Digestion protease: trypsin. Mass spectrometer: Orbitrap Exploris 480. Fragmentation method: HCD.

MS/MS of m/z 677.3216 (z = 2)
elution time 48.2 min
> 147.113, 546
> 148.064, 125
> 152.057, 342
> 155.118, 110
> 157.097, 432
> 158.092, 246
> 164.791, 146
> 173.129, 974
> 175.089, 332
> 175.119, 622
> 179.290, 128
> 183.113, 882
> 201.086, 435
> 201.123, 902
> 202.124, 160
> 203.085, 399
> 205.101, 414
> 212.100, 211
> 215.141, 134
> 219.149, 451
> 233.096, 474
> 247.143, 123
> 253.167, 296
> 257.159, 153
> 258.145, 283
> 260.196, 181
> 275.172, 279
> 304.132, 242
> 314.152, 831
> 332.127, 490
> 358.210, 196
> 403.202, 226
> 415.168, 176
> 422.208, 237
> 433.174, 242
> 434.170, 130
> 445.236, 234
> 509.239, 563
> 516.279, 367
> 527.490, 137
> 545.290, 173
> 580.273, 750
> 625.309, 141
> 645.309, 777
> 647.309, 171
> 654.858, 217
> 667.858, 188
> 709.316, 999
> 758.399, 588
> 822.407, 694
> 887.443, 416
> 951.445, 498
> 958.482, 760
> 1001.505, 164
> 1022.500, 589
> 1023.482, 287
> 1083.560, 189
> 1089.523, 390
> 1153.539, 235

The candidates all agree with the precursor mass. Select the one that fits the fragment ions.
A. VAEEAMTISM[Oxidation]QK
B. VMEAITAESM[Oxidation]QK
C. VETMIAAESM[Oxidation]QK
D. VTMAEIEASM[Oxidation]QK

Best fit: D
Matches (b and y ions) = 4 for A, 5 for B, 5 for C and 11 for D.

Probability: 0.99
Annotated peaks:
ion	m/z
y1	147.113
a2	173.129
internal-MA-CO	175.089
b2-H2O	183.113
internal-AE	201.086
b2	201.123
internal-MA	203.085
internal-TM-CO	205.101
internal-TM	233.096
y2-H2O	257.159
y2-NH3	258.145
y2	275.172
internal-TMA	304.132
b3-H2O	314.152
internal-MAE	332.127
y3-CH4SO	358.210
b4	403.202
y3	422.208
internal-TMAE	433.174
internal-ASM[Oxidation]Q	434.170
y4	509.239
y5-CH4SO	516.279
y5	580.273
y6	709.316
y7	822.407
y8-CH4SO	887.443
y8	951.445
y9-CH4SO	958.482
y10-CH4SO	1089.523
y10	1153.539